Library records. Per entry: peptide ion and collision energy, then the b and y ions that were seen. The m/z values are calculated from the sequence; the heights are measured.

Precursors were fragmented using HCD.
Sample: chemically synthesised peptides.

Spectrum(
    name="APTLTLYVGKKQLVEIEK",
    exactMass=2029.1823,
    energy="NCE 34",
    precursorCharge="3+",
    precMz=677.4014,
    mz=np.array([147.113,169.097,270.145,276.155,389.239,493.798,518.282,586.356,617.350,635.890,717.422,730.435,773.964,824.488,858.493,859.492,881.030,931.554,980.080,986.588,1171.704,1172.704,1270.773,1433.836]),
    rel_int=np.array([100,84,40,37,31,8,30,23,16,31,57,22,36,85,30,9,53,70,9,29,32,19,20,14]),
    label=["y1","b2","b3","y2","y3","y8^2+","y4","y10^2+","y5","y11^2+","y12^2+","y6","y13^2+","y14^2+","y7","b8","y15^2+","y16^2+","y17^2+","y8","y10","b11","y11","y12"]
)

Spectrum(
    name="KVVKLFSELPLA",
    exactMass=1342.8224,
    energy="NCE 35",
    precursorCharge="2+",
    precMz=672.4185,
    mz=np.array([203.139,228.171,300.192,327.239,413.276,455.334,466.284,522.826,568.418,571.353,715.487,802.519,931.561,1044.645,1116.666]),
    rel_int=np.array([18,6,100,6,6,5,2,5,8,12,5,3,15,44,1]),
    label=["y2","b2","y3","b3","y4","b4","b8^2+","b9^2+","b5","b10^2+","b6","b7","b8","b9","y10"]
)

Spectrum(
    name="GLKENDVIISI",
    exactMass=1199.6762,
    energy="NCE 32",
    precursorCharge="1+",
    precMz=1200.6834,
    mz=np.array([171.113,219.134,299.208,332.218,428.250,542.293,657.320,756.389,869.473,982.557,1030.578,1069.589]),
    rel_int=np.array([3,3,12,2,35,27,70,80,100,51,5,14]),
    label=["b2","y2","b3","y3","b4","b5","b6","b7","b8","b9","y9","b10"]
)

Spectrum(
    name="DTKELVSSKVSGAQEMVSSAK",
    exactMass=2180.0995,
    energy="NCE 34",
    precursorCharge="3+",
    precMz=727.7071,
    mz=np.array([147.113,217.082,218.150,305.182,345.177,392.214,474.219,491.282,544.303,587.304,622.323,686.372,704.859,748.375,751.365,797.909,860.436,879.424,918.972,950.461,1007.483,1094.515,1193.583]),
    rel_int=np.array([100,29,20,16,8,42,40,18,11,14,16,16,7,13,20,9,11,18,13,11,23,56,22]),
    label=["y1","b2","y2","y3","b3","y4","b4","y5","b10^2+","b5","y6","b6","y14^2+","y15^2+","y7","y16^2+","b8","y8","y18^2+","y9","y10","y11","y12"]
)

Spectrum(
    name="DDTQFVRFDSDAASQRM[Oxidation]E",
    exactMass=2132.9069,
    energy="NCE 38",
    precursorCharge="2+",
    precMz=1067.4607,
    mz=np.array([231.061,332.109,460.167,607.236,862.405,1009.474,1124.501,1211.533,1326.560,1468.634]),
    rel_int=np.array([31,24,21,43,24,23,71,32,100,22]),
    label=["b2","b3","b4","b5","b7","b8","b9","b10","b11","b13"]
)

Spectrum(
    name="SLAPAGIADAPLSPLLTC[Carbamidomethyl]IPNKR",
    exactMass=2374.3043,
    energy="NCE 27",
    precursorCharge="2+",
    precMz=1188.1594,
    mz=np.array([175.119,201.123,272.160,497.272,514.310,610.356,627.394,681.393,787.424,790.453,796.420,867.457,883.485,888.472,940.027,964.510,968.538,1001.556,1052.583,1077.594,1088.101,1164.626,1211.693,1298.725,1411.809,1508.862,1579.899,1694.926,1765.963]),
    rel_int=np.array([8,5,3,7,29,20,3,7,6,8,17,23,11,11,3,4,13,4,100,5,24,10,25,16,3,64,29,15,19]),
    label=["y1","b2","b3","b6","y4","b7","y5","b8","y6","y14^2+","b9","b10","y16^2+","y7","y17^2+","b11","y18^2+","y8","y20^2+","b12","y21^2+","b13","y10","y11","y12","y13","y14","y15","y16"]
)

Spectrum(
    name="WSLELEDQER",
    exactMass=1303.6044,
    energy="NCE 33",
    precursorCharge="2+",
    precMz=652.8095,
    mz=np.array([175.119,274.119,304.162,387.203,395.190,432.220,516.245,516.254,547.247,629.329,676.290,789.374,918.416,1031.500,1118.532]),
    rel_int=np.array([21,34,7,4,2,41,9,9,39,2,73,100,82,88,78]),
    label=["y1","b2","y2","b3","y6^2+","y3","b4","y8^2+","y4","b5","y5","y6","y7","y8","y9"]
)

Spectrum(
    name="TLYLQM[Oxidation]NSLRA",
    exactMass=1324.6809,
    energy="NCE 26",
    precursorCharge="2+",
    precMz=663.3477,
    mz=np.array([215.139,246.156,359.240,378.202,418.208,446.272,474.750,491.286,556.282,560.315,612.824,618.824,619.345,707.350,766.380,835.409,880.423,948.493,967.455,1111.556,1224.641]),
    rel_int=np.array([77,16,7,62,20,10,18,10,93,22,8,8,7,48,2,100,1,79,2,85,1]),
    label=["b2","y2","y3","b3","y7^2+","y4","y8^2+","b4","y9^2+","y5","y10^2+","b10^2+","b5","y6","b6","y7","b7","y8","b8","y9","y10"]
)

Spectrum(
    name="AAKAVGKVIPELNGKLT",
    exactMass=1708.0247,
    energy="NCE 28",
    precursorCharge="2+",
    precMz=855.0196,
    mz=np.array([271.176,342.214,441.282,532.309,626.398,646.390,674.901,725.467,738.948,795.490,838.551,871.488,984.572,1064.646,1083.641,1268.757,1291.773,1367.826]),
    rel_int=np.array([7,41,36,7,20,12,17,21,41,100,89,68,14,12,9,37,11,12]),
    label=["b3","b4","b5","y5","b7","b13^2+","b14^2+","b8","b15^2+","b16^2+","b9","y8","y9","b11","y10","y12","b13","y13"]
)

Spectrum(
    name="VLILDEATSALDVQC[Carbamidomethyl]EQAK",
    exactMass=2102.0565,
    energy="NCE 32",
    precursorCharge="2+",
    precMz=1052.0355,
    mz=np.array([213.160,326.244,346.208,475.251,635.282,754.435,763.340,862.409,977.436,1090.520,1161.557,1248.589,1349.637,1420.674,1664.743]),
    rel_int=np.array([100,54,14,16,40,11,34,45,48,39,25,39,39,31,17]),
    label=["b2","b3","y3","y4","y5","b7","y6","y7","y8","y9","y10","y11","y12","y13","y15"]
)

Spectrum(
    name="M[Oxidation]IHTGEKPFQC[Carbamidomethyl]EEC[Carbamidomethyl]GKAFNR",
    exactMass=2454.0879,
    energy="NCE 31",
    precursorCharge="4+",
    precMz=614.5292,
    mz=np.array([261.127,289.162,318.185,346.696,398.186,426.711,436.230,455.726,491.232,499.233,507.267,529.260,548.242,555.753,556.255,590.940,593.290,635.769,652.961,685.297,686.644,692.384,699.798,732.330,737.826,773.332,802.348,813.392,821.859,852.414,978.938]),
    rel_int=np.array([18,7,10,8,29,35,26,9,10,9,77,11,64,9,9,12,12,30,31,18,94,17,19,100,11,28,18,21,50,12,10]),
    label=["b2","y2","y5^2+","y6^2+","b3","y7^2+","y3","b8^2+","y8^2+","b4","y4","b9^2+","y13^3+","y9^2+","b5","y14^3+","b10^2+","y10^2+","y16^3+","b6","y17^3+","y6","y11^2+","y18^3+","b12^2+","y12^2+","b13^2+","b7","y13^2+","y7","y16^2+"]
)